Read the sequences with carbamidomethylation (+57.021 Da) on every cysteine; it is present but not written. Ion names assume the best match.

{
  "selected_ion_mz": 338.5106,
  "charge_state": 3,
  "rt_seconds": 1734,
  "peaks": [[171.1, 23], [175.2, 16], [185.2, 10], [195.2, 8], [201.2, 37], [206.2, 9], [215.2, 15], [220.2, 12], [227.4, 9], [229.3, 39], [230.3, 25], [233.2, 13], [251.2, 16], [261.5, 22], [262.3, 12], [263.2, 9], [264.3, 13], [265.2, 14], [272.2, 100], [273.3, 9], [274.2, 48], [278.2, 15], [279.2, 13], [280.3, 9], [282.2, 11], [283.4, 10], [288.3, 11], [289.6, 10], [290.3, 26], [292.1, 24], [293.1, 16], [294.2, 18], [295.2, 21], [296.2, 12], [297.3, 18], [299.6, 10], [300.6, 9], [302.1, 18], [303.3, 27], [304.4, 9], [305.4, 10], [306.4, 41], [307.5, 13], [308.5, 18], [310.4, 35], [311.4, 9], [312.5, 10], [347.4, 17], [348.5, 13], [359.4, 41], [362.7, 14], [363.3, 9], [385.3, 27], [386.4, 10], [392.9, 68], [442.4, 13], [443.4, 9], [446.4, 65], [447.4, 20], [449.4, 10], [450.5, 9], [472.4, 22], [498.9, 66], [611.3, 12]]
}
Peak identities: 175.2 = y1 +R, 272.2 = y2 +P, 385.3 = y3 +I, 392.9 = y6++ +FDH, 306.4 = b5-H2O++, 386.4 = y3 isotope
Call: QTFDHIPR (almost certain)
Calculated mass: 1012.5090 Da
Cleavages seen: 4 of 7
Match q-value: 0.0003
Neutral mass: 1012.510 Da
Order not shown by the fragments: Q1-T2, F3-H5

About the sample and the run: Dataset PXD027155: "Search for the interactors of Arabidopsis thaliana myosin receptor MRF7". The biological source of the sample is Arabidopsis thaliana. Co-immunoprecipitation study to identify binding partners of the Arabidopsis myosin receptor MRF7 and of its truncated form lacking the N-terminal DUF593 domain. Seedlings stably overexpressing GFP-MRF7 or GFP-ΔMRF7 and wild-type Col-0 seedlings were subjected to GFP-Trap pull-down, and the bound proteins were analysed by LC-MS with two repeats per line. Conditions of this sample: strain: Col-0; material: whole seedlings; genotype: overexpression of GFP-ΔMRF7 (lacking DUF593); treatment: GFP-Trap pull-down; time: 2 weeks; medium: half-strength MS agar; extract: GFP-Trap co-immunoprecipitate, in-gel trypsin digest. Proteins were proteolysed with trypsin. MS2 spectra: CID, acquired on LTQ Orbitrap Velos. Low-resolution MS/MS; allow 0.5 m/z on fragment masses.